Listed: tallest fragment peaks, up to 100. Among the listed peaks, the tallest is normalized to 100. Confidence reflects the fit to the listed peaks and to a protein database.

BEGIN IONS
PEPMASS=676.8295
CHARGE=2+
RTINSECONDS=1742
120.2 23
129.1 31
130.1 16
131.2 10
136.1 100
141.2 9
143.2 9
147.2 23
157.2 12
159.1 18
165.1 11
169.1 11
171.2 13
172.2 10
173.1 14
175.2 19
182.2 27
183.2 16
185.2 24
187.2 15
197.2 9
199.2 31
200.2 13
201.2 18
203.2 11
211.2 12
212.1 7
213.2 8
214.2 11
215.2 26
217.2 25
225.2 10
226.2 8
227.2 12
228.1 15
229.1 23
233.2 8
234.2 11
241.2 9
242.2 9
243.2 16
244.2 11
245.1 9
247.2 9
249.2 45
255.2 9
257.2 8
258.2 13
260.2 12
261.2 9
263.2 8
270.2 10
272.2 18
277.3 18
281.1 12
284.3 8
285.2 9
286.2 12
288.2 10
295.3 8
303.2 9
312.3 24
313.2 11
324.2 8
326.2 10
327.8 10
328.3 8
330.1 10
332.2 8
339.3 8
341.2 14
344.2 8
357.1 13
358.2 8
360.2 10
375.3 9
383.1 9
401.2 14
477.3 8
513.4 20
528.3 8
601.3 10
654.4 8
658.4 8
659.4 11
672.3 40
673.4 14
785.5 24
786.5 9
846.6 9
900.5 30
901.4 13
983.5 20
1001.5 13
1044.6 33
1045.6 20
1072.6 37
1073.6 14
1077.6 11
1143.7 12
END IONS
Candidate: DRPMTALDTAVY
Estimated confidence: firm
Elemental formula: C58H93N15O20S; Theoretical neutral mass: 1351.6442 Da; Precursor error: +0.2 ppm; Backbone bonds with an ion: 8 of 11; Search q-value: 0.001; From protein: UDP-glucuronosyltransferase (LOC409203, A0A7M7GTT7); Protein positions: 438-449; Taxon: Apis mellifera; Order not shown by the fragments: D1-R2, P3-T5
Ions assigned: y1 at 182.2, y2 at 281.1, b2 at 272.2, b5 at 601.3, b6 at 672.3, b7 at 785.5, b8 at 900.5, b9 at 1001.5, b10 at 1072.6, y2-H2O at 263.2, b2-NH3 at 255.2, b6-H2O at 654.4, b9-H2O at 983.5, a3 at 341.2, a10 at 1044.6, Y immonium at 136.1, b6 isotope at 673.4, b7 isotope at 786.5, b8 isotope at 901.4, b10 isotope at 1073.6

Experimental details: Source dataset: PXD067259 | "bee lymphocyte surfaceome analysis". The sample comes from Apis mellifera. Sample details: material: hemocytes; extract: cell-surface tryptic shaving peptides. Enzyme: trypsin. Instrument: Orbitrap Exploris 240; fragmentation: HCD. Low-resolution MS/MS; allow 0.5 m/z on fragment masses.